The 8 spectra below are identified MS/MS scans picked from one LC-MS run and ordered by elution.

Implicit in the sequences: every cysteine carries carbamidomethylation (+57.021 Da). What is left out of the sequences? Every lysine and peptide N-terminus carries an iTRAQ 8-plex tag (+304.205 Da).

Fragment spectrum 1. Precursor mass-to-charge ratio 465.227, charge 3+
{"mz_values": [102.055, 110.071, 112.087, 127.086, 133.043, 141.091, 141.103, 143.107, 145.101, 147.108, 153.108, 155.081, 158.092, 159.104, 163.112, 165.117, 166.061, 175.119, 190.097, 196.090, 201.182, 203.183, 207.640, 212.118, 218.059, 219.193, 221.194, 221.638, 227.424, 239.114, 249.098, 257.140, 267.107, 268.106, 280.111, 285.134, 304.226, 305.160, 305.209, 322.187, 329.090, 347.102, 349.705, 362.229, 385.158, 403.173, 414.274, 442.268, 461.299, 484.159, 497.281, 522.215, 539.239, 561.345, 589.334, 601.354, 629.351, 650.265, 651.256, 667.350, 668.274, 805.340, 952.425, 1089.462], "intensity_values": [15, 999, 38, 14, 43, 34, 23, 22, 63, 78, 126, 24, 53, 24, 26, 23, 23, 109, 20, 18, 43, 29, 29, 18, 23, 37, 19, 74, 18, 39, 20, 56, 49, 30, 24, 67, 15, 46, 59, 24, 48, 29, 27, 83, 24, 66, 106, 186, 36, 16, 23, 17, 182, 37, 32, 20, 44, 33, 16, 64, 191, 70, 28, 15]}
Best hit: HFHEGCFR
Probability: 0.99
Explained intensity: 71%
Ions assigned:
immonium H 110.071
y5 668.274
b1 442.268
y4 539.239
y1 175.119
a1 414.274
b1^2+ 221.638
y6 805.340
internal FH 285.134
y6^2+ 403.173
tag ion 305.209
internal FH-CO 257.140
y1-NH3 158.092
internal HE 267.107
internal EGC-H2O 329.090
y2-NH3 305.160
immonium C(cam) 133.043
internal HE-CO 239.114
immonium R-NH3 112.087
a2 561.345
y5-H2O 650.265
b2 589.334
internal EGC 347.102
y7 952.425
y2 322.187
internal GC 218.059
internal HE-H2O 249.098
y4-NH3 522.215
internal HEGC 484.159
y5-NH3 651.256
immonium E 102.055

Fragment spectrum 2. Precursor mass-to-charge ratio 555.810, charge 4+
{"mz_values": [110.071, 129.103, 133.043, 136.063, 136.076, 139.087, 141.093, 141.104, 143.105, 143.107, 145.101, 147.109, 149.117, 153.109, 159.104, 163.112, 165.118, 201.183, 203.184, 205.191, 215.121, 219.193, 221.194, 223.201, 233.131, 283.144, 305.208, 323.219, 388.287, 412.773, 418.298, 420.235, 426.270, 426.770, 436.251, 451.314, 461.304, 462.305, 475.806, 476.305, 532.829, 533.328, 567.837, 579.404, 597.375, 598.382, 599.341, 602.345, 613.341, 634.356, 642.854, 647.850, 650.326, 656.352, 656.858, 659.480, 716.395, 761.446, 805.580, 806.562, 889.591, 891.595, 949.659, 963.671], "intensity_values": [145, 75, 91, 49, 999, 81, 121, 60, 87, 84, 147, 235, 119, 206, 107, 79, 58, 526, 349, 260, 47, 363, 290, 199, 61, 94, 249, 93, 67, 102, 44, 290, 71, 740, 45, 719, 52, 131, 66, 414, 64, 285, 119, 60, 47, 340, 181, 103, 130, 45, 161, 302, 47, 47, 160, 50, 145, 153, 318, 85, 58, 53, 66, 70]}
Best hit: DKVNCSFYFK
Probability: 0.99
Explained intensity: 44%
Ions assigned:
immonium Y 136.076
b2^2+ 426.770
y1 451.314
b3^2+ 476.305
y2 598.382
b6-H2O^2+ 647.850
b1 420.235
b4^2+ 533.328
tag ion 305.208
b6^2+ 656.858
y3 761.446
b5^2+ 613.341
immonium C(cam) 133.043

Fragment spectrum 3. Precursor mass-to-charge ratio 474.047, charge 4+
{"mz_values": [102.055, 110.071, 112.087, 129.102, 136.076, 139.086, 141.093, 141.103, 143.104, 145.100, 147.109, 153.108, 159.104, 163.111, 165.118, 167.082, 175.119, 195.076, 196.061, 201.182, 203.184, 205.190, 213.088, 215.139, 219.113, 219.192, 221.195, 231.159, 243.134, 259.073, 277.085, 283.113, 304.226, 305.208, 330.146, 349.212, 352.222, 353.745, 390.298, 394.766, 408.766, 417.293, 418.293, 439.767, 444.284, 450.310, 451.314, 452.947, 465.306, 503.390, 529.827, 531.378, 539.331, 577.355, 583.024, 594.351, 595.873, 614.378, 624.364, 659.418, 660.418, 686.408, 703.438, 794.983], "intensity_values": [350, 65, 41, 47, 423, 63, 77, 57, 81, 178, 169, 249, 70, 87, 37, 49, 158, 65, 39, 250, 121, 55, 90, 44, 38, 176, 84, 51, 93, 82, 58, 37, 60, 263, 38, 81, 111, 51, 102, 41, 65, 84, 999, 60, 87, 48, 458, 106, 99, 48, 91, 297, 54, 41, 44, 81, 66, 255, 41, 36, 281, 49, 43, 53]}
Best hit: RIELLEEVKR
Probability: 0.90
Explained intensity: 17%
Ions assigned:
immonium E 102.055
y1 175.119
b3^2+ 352.222
b5^2+ 465.306
b6^2+ 529.827
b7^2+ 594.351
y7^2+ 595.873
b4^2+ 408.766
y6^2+ 539.331
y3^2+ 353.745
b1^2+ 231.159
b3-NH3 686.408
b3 703.438
immonium R-NH3 112.087

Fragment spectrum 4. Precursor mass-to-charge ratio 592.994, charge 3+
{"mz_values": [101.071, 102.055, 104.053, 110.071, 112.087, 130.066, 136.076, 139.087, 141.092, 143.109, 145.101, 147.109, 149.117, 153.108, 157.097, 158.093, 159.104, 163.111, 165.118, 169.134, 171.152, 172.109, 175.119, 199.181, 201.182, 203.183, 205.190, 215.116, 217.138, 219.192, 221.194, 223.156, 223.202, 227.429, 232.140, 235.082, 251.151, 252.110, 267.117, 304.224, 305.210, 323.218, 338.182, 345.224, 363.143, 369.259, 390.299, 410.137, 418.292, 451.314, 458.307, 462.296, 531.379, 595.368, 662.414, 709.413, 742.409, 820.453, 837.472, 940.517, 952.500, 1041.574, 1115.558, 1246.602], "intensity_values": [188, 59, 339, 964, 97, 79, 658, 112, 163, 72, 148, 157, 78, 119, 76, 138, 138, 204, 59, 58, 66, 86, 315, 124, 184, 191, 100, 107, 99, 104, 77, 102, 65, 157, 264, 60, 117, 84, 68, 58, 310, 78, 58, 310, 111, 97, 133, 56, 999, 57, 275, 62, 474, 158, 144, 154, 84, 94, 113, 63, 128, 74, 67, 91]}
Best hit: IIMYDQNHLLGR
Probability: 0.99
Explained intensity: 63%
Ions assigned:
b1 418.292
immonium H 110.071
immonium Y 136.076
b2 531.379
immonium M 104.053
y1 175.119
y3 345.224
y4 458.307
y2 232.140
immonium Q 101.071
y5 595.368
y6 709.413
b3 662.414
y1-NH3 158.093
a1 390.299
y8 952.500
internal HL 251.151
y7 837.472
y2-NH3 215.116
internal HL-CO 223.156
immonium R-NH3 112.087
y7-NH3 820.453
y10 1246.602
internal NH 252.110
y9 1115.558
b5 940.517
internal MYD 410.137

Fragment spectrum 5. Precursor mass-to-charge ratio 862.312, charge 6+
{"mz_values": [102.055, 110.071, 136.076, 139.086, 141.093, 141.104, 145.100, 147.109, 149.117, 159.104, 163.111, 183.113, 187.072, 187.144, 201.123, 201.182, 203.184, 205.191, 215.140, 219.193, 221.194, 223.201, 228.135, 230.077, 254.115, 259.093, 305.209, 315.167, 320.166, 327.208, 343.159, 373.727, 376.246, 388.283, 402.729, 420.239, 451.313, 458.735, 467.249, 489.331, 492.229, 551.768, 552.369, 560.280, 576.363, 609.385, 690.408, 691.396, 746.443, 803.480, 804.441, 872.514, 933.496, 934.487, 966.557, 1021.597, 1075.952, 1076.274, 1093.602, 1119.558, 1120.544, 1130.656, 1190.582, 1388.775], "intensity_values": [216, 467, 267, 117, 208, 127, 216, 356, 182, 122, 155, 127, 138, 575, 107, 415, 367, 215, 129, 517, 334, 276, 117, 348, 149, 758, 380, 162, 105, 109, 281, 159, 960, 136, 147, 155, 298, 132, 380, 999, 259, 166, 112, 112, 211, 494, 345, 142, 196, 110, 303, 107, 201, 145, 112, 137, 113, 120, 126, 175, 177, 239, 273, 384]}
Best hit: AISNNEADAVTLDGGLVYEAGLKPNNLKPVVAEFHGTK
Probability: 0.90
Explained intensity: 46%
Ions assigned:
b2 489.331
b1 376.246
y3 609.385
immonium H 110.071
y10 1388.775
tag ion 305.209
internal DGG 230.077
b4 690.408
b5 804.441
y1 451.313
internal LDGG 343.159
b9 1190.582
immonium Y 136.076
immonium E 102.055
b3 576.363
b6 933.496
y4 746.443
b8 1119.558
internal ISN 315.167
y4^2+ 373.727
y7 1093.602
internal GGL 228.135
y2 552.369

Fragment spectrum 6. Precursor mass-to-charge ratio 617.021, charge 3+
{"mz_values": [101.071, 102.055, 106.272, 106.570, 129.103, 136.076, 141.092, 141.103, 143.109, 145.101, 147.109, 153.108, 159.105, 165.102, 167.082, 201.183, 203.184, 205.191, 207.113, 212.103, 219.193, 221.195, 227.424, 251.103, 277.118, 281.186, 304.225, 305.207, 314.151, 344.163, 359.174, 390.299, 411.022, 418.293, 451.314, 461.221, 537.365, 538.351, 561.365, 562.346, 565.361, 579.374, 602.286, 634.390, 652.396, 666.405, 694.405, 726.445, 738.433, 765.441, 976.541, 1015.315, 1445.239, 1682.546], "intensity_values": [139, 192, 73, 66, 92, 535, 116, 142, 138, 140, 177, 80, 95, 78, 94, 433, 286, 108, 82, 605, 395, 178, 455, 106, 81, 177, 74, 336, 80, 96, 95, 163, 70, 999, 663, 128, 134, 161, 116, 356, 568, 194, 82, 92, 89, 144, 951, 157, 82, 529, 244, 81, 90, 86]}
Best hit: LFEAPNFFQK
Probability: 0.99
Explained intensity: 52%
Ions assigned:
b1 418.293
b3 694.405
y1 451.314
internal PN 212.103
b2 565.361
b4 765.441
y2-NH3 562.346
b6 976.541
y2 579.374
immonium E 102.055
a1 390.299
y3 726.445
a3 666.405
immonium Q 101.071
a2 537.365
y2-H2O 561.365
internal FE 277.118

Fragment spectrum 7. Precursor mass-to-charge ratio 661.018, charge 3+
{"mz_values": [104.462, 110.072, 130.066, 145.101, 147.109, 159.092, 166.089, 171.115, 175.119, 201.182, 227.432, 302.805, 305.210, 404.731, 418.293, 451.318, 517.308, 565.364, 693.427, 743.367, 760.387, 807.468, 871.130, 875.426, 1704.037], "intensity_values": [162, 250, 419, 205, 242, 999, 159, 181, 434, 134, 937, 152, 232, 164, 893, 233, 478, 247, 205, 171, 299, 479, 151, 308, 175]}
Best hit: LFQNWLDQDAVTAR
Probability: 0.99
Explained intensity: 57%
Ions assigned:
immonium W 159.092
b1 418.293
b4 807.468
y5 517.308
y1 175.119
y8 875.426
y7 760.387
b2 565.364
tag ion 305.210
b3 693.427
y7-NH3 743.367

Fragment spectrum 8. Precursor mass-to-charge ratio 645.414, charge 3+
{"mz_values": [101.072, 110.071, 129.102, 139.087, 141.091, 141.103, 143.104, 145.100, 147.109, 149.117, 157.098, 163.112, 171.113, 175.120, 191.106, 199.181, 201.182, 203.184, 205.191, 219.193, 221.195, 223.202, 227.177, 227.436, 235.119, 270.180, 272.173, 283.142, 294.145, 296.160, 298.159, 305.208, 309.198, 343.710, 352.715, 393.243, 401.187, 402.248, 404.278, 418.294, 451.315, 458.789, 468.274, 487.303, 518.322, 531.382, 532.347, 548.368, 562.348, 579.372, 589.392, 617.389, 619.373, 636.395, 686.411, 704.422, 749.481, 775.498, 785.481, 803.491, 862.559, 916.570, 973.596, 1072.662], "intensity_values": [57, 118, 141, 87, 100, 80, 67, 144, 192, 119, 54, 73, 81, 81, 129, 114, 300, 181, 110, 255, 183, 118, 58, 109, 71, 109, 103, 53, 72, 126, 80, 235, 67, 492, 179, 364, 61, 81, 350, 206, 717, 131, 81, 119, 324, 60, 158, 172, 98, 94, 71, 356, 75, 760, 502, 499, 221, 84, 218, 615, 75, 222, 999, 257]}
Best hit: VNVSVLGVLLGQK
Probability: 0.99
Explained intensity: 56%
Protein match: Superkiller complex protein 3 (SKIC3, A0A452F9I1)
Organism: Capra hircus
Ions assigned:
b7 973.596
y3 636.395
y1 451.315
b5 803.491
b4-H2O 686.411
b4 704.422
b3 617.389
b1 404.278
b2 518.322
b8 1072.662
b6 916.570
y4 749.481
b5-H2O 785.481
internal GV-CO 129.102
internal VLG 270.180
y2-NH3 562.348
y2 579.372
a5 775.498
internal LG 171.113
y3-NH3 619.373
y5 862.559
a3 589.392
immonium Q 101.072
internal GV 157.098

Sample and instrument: organism=Capra hircus. Protein cleavage by trypsin. The spectra were recorded on Q Exactive HF.